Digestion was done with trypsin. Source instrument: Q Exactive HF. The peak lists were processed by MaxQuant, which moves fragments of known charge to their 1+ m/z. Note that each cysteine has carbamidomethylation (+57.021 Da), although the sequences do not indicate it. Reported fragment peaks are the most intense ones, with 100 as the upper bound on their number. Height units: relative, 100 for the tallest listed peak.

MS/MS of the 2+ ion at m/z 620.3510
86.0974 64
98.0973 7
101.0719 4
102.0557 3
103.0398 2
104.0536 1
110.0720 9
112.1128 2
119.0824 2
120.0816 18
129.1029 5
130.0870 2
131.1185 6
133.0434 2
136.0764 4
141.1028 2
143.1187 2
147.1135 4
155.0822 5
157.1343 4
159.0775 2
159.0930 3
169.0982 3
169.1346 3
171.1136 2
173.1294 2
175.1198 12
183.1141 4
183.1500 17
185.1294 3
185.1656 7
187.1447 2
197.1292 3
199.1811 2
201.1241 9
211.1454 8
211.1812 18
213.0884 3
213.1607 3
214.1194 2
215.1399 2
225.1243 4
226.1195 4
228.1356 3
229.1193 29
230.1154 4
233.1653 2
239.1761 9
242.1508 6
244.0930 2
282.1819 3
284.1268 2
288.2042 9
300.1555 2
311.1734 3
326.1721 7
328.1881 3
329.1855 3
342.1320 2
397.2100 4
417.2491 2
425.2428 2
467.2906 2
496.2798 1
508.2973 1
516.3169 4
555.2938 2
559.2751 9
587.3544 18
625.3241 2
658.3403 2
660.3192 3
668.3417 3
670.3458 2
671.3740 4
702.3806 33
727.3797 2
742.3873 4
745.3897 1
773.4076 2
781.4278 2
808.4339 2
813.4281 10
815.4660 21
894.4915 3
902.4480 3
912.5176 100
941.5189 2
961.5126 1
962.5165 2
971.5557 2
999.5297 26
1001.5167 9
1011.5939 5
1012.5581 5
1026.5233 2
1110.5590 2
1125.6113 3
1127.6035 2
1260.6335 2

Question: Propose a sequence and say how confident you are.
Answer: LDVPLDAVELR
Confidence: 0.99

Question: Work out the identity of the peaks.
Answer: 86.0974 = imm L/I, 102.0557 = imm E, 143.1187 = int(AV-CO), 169.1346 = int(VP-CO), 171.1136 = int(AV), 175.1198 = y1, 183.1500 = int(PL-CO), 197.1292 = int(VP), 201.1241 = a2, 211.1454 = int(PL), 229.1193 = b2, 288.2042 = y2, 300.1555 = int(LDA), 326.1721 = int(PLD), 328.1881 = b3, 397.2100 = int(PLDA), 417.2491 = y3, 425.2428 = b4, 496.2798 = int(PLDAV), 516.3169 = y4, 555.2938 = y10-NH3^2, 587.3544 = y5, 625.3241 = int(PLDAVE), 702.3806 = y6, 815.4660 = y7, 912.5176 = y8, 1011.5939 = y9

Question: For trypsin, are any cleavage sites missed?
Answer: The peptide contains none.

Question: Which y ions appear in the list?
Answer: y1, y2, y3, y4, y5, y6, y7, y8 and y9.

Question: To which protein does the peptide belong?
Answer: Xanthine dehydrogenase molybdenum-binding subunit (xdhA2, A0ABY3Z7N3), residues 485 to 495.

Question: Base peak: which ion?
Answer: The peak at m/z 912.5176 is the ion y8, which here means the last 8 residues (PLDAVELR), charge 1+.